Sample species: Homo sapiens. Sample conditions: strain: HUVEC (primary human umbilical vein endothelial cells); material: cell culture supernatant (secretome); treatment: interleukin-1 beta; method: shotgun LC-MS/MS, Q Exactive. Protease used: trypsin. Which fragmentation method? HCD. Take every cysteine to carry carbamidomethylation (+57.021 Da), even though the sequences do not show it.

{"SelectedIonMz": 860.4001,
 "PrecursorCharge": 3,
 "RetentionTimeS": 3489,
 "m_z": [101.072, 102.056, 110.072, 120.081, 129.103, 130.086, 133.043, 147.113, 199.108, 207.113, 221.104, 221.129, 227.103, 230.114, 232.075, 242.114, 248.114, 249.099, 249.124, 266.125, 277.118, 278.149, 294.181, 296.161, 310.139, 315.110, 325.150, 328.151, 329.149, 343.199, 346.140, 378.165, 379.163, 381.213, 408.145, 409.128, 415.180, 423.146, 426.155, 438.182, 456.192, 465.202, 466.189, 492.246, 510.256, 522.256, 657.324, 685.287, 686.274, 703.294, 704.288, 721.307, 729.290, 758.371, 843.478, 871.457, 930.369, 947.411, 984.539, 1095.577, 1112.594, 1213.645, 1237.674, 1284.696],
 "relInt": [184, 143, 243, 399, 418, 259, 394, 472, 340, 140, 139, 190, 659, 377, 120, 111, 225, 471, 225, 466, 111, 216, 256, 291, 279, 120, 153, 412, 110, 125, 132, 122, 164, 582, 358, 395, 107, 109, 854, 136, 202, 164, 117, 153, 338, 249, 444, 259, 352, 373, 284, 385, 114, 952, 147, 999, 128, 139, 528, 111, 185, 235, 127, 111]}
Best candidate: QHCPPTPETSCATQIITFESFK
Certainty: very high
Monoisotopic mass: 2578.1832 Da
Precursor mass error: -1.8 ppm
Explained intensity: 86%
Cleavages seen: 14 of 21
Source protein: Granulocyte-macrophage colony-stimulating factor (CSF2, P04141)
Taxon: Homo sapiens
Neutral mass: 2578.178 Da
Fragment matches: 871.457 -> y7, 758.371 -> y6, 426.155 -> b3, 227.103 -> internal PE, 381.213 -> y3, 984.539 -> y8, 147.113 -> y1, 249.099 -> b2-17, 266.125 -> b2, 657.324 -> y5, 129.103 -> y1-18, 328.151 -> internal TPE, 120.081 -> imm(F), 409.128 -> b3-17, 133.043 -> imm(C(cam)), 721.307 -> b6, 230.114 -> internal TQ, 703.294 -> b6-18, 408.145 -> b3-18, 199.108 -> internal PT, 510.256 -> y4, 296.161 -> internal PPT, 704.288 -> b6-17, 310.139 -> internal TPE-18, 130.086 -> y1-17, 294.181 -> y2, 522.256 -> internal PPTPE, 110.072 -> imm(H), 1213.645 -> y10, 248.114 -> b2-18, 249.124 -> internal TF, 278.149 -> internal PPT-18, 456.192 -> internal CPPT, 221.129 -> internal TF-28, 1112.594 -> y9, 101.072 -> a1, 465.202 -> b8-18^2+, 492.246 -> y4-18, 102.056 -> imm(E), 947.411 -> b8, 930.369 -> b8-17, 343.199 -> internal TQI, 378.165 -> internal TFE, 232.075 -> internal CA, 277.118 -> internal FE, 1095.577 -> y9-17, 415.180 -> internal PETS